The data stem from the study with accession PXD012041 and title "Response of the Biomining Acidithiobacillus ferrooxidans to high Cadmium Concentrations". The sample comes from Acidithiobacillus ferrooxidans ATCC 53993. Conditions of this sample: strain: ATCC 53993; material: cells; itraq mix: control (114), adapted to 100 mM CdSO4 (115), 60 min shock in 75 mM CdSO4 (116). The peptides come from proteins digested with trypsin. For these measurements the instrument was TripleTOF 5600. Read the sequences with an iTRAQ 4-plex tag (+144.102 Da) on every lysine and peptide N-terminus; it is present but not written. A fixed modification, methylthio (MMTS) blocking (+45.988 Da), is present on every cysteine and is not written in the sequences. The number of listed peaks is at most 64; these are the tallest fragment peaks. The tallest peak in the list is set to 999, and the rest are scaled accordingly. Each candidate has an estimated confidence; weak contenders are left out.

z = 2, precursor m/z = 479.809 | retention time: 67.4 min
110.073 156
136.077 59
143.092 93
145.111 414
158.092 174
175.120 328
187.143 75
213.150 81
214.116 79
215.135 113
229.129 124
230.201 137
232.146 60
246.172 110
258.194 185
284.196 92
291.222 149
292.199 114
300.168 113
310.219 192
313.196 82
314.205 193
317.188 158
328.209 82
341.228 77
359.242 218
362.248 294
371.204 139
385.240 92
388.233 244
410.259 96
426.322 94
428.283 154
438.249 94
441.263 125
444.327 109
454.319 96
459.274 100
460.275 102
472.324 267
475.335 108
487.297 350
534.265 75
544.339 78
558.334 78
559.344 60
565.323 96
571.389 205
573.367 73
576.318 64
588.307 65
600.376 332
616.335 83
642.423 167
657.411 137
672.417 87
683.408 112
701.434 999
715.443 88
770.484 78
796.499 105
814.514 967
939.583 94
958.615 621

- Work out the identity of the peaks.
  175.120: y1
317.188: y3
388.233: y4
487.297: y5
600.376: y6
701.434: y7
258.194: b1
359.242: b2
472.324: b3
571.389: b4
642.423: b5
158.092: y1-NH3
229.129: y2-NH3
300.168: y3-NH3
371.204: y4-NH3
683.408: y7-H2O
341.228: b2-H2O
454.319: b3-H2O
230.201: a1
444.327: a3
958.615: prec
214.116: int. AAA
284.196: int. LVA
314.205: int. TLV

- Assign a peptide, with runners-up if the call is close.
  LTLVAAAR, probability 99%

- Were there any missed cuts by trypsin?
  None present.

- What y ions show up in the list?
  y1, y3, y4, y5, y6 and y7.

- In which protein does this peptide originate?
  Glutamate--cysteine ligase (gshA, Q56277), residues 414 to 421.

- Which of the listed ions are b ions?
  b1, b2, b3, b4 and b5.